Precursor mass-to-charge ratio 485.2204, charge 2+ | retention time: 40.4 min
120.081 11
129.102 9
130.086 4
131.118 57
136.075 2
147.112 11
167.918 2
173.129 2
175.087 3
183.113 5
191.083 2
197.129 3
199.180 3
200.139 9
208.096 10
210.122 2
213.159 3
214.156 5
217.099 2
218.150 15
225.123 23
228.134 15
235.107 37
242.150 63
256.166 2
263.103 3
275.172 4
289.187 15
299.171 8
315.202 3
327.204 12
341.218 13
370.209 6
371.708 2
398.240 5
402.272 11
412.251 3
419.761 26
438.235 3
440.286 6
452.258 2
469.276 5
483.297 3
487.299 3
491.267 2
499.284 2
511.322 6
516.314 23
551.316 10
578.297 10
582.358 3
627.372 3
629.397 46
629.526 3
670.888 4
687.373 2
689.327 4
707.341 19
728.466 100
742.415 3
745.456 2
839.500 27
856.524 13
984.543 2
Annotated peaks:
147.112 y_1 +K
218.150 y_2 +A
275.172 y_3 +G
491.267 y_5 +CL
578.297 y_6 +S
707.341 y_7 +E
263.103 b_2 +DF
129.102 y_1-H2O
130.086 y_1-NH3
200.139 y_2-H2O
689.327 y_7-H2O
235.107 a_2
120.081 imm(F)
Putative IDs:
1) DFESCLGAK, 90%
Molecular formula: C41H64N10O15S | Intensity explained: 19% | Backbone bonds with an ion: 6 of 8 | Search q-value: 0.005 | Order taken from the database: D1-F2, C5-L6

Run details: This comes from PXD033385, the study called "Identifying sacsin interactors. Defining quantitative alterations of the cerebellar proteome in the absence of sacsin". The study covers Homo sapiens and Mus musculus. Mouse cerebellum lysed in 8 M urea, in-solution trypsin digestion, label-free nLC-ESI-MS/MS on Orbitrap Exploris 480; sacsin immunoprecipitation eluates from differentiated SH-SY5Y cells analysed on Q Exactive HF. Sample conditions: strain: C57BL/6; material: cerebellum; genotype: wild type; extract: whole tissue lysate (8 M urea); method: Orbitrap Exploris 480. Proteolysis: trypsin. Fragmentation was done with HCD.